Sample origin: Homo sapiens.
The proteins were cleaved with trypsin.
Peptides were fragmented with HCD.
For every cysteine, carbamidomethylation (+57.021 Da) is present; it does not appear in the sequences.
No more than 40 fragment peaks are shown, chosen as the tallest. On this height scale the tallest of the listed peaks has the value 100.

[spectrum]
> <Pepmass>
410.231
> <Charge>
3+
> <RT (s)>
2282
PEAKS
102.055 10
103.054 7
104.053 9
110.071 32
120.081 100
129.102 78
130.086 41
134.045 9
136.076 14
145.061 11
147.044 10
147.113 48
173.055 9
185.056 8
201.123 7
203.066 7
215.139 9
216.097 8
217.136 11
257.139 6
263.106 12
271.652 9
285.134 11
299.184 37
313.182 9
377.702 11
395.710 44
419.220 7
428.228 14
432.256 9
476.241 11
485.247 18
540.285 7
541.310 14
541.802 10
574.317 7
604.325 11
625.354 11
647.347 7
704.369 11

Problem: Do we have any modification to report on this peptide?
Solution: No modifications to list.

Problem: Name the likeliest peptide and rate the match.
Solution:
#1 FARIHETNLK 99%

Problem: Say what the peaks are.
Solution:
102.055 → immonium E
110.071 → immonium H
120.081 → immonium F
129.102 → y1-H2O
130.086 → y1-NH3
147.113 → y1
216.097 → int. TN
313.182 → b5++
377.702 → b6++
419.220 → b7-H2O++
428.228 → b7++
476.241 → b8-H2O++
485.247 → b8++
541.310 → y9++
604.325 → y5
625.354 → b5

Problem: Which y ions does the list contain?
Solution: y1, y5 and y9.

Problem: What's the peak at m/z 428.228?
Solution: The peak at m/z 428.228 comes from b7++, that is, the first 7 residues (FARIHET), charge 2+.

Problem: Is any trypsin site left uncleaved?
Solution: Cleavage did not occur after R3; the total is 1.

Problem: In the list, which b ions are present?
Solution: b5, b6, b7 and b8.